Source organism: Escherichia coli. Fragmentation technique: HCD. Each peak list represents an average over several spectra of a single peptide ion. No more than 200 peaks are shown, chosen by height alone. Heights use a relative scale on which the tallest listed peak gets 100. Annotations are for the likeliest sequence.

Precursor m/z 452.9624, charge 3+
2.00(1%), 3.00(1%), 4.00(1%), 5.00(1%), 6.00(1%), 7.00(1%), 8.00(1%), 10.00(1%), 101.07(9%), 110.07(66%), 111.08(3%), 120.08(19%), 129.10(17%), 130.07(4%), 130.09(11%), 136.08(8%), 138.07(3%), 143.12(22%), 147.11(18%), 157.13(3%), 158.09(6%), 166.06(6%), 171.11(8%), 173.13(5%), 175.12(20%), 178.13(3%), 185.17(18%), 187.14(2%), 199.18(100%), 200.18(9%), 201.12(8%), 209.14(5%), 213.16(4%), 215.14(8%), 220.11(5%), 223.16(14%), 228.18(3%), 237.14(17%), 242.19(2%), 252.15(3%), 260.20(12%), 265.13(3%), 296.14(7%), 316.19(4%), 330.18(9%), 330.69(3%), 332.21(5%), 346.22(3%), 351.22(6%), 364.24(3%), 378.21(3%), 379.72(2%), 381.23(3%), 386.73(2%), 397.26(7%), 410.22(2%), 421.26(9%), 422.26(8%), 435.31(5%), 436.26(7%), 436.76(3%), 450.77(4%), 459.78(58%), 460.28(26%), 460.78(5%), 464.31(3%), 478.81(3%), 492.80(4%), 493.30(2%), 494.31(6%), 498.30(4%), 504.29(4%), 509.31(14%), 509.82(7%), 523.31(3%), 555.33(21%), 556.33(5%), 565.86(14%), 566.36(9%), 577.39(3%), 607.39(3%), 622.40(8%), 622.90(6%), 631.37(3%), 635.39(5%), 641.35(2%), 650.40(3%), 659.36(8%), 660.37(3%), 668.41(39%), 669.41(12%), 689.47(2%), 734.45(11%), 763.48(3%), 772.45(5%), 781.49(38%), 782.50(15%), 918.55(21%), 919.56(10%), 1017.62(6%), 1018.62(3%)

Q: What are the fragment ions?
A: 199.18 (a_2); 110.07 (H immonium); 459.78 (y_8^2); 668.41 (y_6); 781.49 (y_7); 460.28 (y_8^2 M+1); 143.12 (internal LG-CO); 918.55 (y_8); 555.33 (y_5); 147.11 (y_1); 185.17 (internal IV-CO); 237.14 (internal VH); 129.10 (y_1-H2O); 782.50 (y_7 M+1); 565.86 (y_10^2); 509.31 (y_9^2); 260.20 (y_2); 669.41 (y_6 M+1); 130.09 (y_1-NH3); 919.56 (y_8 M+1); 200.18 (a_2 M+1); 566.36 (y_10^2 M+1); 421.26 (internal HLLG); 171.11 (internal LG); 622.40 (y_11^2); 509.82 (y_9^2 M+1); 296.14 (internal GTH); 397.26 (y_3); 1017.62 (y_9); 622.90 (y_11^2 M+1); 556.33 (y_5 M+1); 460.78 (y_8^2 M+2); 209.14 (internal VH-CO); 213.16 (internal IV); 450.77 (y_8-H2O^2); 498.30 (y_4); 1018.62 (y_9 M+1); 364.24 (internal HLL); 650.40 (y_6-H2O); 111.08 (H immonium M+1); 763.48 (y_7-H2O); 689.47 (b_6); 242.19 (y_2-H2O)

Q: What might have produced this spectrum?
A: LIIVHLLGTHIK
Confidence in the match: 99%
Alternatives: nothing close

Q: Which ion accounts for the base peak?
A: m/z 199.18 is labelled a_2, which refers to the first 2 residues (LI), charge 1+, minus CO.